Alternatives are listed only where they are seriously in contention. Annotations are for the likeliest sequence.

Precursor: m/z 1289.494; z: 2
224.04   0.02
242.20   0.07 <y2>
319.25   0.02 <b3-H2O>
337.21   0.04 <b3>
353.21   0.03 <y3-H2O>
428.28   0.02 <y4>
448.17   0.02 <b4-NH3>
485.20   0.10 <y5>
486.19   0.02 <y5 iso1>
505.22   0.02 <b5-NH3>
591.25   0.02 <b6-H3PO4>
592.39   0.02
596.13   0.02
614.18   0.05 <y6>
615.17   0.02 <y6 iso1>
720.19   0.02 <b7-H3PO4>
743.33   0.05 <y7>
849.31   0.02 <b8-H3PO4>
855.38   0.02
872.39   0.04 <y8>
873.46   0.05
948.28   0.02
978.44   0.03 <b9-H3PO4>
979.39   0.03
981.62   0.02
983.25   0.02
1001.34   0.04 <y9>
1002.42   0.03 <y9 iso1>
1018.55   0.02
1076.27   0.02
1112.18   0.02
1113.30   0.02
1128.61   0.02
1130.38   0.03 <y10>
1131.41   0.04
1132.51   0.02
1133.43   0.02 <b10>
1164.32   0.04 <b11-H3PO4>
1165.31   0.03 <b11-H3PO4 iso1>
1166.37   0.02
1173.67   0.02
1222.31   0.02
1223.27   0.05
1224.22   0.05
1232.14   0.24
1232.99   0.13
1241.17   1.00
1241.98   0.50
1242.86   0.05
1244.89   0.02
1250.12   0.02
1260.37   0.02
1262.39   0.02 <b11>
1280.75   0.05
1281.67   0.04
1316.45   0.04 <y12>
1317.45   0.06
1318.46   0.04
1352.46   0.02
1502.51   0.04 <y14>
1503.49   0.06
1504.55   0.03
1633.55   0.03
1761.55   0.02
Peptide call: K[+8.0142]AEQGS[+79.9663]EEEGEGEEEEEEGGESK[+8.0142]
Confidence: confident
Protein match: ATP-binding cassette sub-family F member 1 (ABCF1, Q8NE71)
Location: 223-245
Species: Homo sapiens
Order taken from the database: K1-E3, Q4-E9, G12-E13, G20-E21, S22-K23

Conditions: The sample comes from Homo sapiens. Data were collected on Orbitrap Fusion. MS2 resolution: low (0.5 m/z tolerance).